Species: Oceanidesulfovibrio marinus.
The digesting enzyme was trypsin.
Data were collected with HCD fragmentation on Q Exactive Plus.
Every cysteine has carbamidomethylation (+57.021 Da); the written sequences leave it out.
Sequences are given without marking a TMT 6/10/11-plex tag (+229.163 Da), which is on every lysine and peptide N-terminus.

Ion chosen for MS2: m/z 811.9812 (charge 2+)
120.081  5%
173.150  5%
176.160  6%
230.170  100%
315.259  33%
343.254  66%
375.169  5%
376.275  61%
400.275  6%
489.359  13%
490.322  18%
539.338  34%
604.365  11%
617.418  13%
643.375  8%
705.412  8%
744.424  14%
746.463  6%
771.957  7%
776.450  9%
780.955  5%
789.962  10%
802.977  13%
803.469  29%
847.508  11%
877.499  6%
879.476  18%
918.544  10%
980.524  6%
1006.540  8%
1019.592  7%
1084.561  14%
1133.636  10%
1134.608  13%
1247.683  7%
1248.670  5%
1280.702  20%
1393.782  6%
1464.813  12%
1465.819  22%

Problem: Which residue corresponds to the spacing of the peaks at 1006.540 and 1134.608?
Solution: Subtraction gives 128.068, which matches the residue mass of glutamine (Q) (128.059).

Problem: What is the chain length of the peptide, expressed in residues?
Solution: Length: 10 residues.

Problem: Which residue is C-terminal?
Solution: K, that is, lysine.

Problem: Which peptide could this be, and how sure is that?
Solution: IFNTATEQIK, confident

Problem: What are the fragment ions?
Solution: 230.170 tag ion; 343.254 b1; 376.275 y1; 315.259 a1; 803.469 p-NH3^2; 1280.702 y9; 490.322 b2; 802.977 p-H2O^2; 489.359 y2; 617.418 y3; 1134.608 b8; 604.365 b3; 847.508 y5; 918.544 y6; 1133.636 y8; 776.450 b5; 1006.540 b7; 705.412 b4; 1247.683 b9; 1019.592 y7; 746.463 y4; 877.499 b6; 120.081 imm. F

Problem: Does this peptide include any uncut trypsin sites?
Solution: No missed cleavages.

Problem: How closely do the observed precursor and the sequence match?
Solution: The error is +2.1 ppm, given a calculated m/z of 811.9795.

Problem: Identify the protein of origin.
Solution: Vitamin B12-dependent ribonucleotide reductase (E8L03_14410, A0ABX6NL09), residues 160 to 169 (shared; other genes: 1).

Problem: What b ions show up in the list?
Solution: b1, b2, b3, b4, b5, b6, b7, b8 and b9.